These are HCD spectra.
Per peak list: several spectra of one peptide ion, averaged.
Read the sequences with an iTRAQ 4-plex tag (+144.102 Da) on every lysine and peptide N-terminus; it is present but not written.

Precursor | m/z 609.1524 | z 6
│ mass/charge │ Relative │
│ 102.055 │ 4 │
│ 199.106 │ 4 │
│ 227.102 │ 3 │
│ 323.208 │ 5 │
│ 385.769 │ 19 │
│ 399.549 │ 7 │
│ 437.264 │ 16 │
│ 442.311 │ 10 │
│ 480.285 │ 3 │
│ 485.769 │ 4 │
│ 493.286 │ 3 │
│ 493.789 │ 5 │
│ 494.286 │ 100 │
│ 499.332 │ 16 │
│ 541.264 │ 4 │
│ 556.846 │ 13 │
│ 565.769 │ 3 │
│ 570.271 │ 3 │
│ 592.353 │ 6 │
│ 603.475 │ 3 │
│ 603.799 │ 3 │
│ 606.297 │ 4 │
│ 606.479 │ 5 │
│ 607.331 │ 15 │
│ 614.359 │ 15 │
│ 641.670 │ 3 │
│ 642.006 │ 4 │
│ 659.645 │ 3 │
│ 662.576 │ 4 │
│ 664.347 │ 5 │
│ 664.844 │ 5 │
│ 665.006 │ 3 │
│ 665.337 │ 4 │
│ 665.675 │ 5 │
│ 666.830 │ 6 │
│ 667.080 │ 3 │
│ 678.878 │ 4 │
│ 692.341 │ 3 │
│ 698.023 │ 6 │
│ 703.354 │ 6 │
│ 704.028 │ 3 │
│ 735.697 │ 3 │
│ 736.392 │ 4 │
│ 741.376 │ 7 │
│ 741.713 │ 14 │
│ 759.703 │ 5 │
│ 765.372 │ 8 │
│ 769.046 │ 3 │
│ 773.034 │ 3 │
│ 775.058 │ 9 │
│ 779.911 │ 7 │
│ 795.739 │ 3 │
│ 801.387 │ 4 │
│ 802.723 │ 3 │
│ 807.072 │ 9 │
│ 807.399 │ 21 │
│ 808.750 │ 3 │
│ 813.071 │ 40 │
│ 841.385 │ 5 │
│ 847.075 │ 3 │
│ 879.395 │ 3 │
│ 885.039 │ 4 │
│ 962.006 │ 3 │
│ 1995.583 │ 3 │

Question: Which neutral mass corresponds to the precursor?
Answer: 3648.871 Da, where the mass equals 6 times (m/z − 1.00728).

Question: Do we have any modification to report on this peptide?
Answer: No, none to report.

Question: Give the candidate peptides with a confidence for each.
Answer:
- LKDLDNPENTNNAHQVSDEDDNLLRPIK: confident

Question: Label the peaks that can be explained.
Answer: 385.77 is y5++ | 442.31 is y6++ | 499.33 is y7++ | 556.85 is y8++ | 614.36 is y9++ | 678.88 is y10++ | 736.39 is y11++ | 779.91 is y12++ | 962.01 is y15++ | 641.67 is y15+++ | 703.35 is y17+++ | 741.38 is y18+++ | 775.06 is y19+++ | 813.07 is y20+++ | 323.21 is b3++ | 437.26 is b5++ | 494.29 is b6++ | 607.33 is b8++ | 664.35 is b9++ | 665.01 is b15+++ | 698.02 is b16+++ | 765.37 is b18+++ | 485.77 is b6-NH3++ | 199.11 is int. PE-CO | 227.10 is int. PE | 102.06 is immonium E | 642.01 is y15+++ M+1 | 664.84 is b9++ M+1 | 665.34 is b15+++ M+1 | 665.68 is b15+++ M+2 | 741.71 is y18+++ M+1